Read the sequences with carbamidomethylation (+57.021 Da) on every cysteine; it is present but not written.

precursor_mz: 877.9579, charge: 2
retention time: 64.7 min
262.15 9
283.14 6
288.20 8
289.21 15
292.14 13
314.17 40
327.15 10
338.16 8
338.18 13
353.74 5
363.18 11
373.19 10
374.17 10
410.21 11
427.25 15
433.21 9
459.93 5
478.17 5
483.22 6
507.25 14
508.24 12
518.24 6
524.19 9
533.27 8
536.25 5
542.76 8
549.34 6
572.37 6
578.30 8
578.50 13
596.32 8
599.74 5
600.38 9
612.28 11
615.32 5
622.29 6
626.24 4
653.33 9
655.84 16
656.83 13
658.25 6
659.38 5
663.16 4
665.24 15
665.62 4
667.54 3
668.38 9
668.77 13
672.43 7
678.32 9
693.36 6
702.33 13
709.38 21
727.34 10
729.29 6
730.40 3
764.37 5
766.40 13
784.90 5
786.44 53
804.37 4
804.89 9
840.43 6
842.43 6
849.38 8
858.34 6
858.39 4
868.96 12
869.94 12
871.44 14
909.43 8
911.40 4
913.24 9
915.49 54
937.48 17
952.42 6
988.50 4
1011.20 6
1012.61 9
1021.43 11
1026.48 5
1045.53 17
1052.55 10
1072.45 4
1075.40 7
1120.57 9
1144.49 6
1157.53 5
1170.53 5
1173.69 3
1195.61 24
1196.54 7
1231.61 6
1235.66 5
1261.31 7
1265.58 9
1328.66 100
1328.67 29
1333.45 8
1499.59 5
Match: AIELPNAMEN[+0.9840]AGAALIR
Est. probability: 95%
Next best: none
PTMs: deamidation on N10
Calculated mass: 1753.9033 Da
Error: -1.2 ppm
Share of listed intensity explained: 34%
Backbone bonds with an ion: 9 of 16
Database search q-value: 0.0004
Annotated peaks: y(2) (288.20), y(6) (600.38), y(8) (786.44), y(9) (915.49), y(12) (1231.61), y(13) (1328.66), y(16)²⁺ (842.43), b(3) (314.17), b(4) (427.25), b(7) (709.38), b(8) (840.43), y(13)-H2O²⁺ (655.84), b(13)-H2O (1265.58), prec-H2O²⁺ (868.96), int. PNA (283.14), int. PNAMEN[+0.9840] (658.25)

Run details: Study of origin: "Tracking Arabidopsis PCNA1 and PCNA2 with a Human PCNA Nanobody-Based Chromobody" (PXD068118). Species sampled: Arabidopsis thaliana. The sample: material: flower buds; genotype: pPCNA1-PCNA1-TagRFP expressing; treatment: pull-down with RFP-Trap; extract: formaldehyde cross-linked RFP-Trap immunoprecipitate. Proteins were cut into peptides with trypsin. MS instrument: timsTOF Pro 2.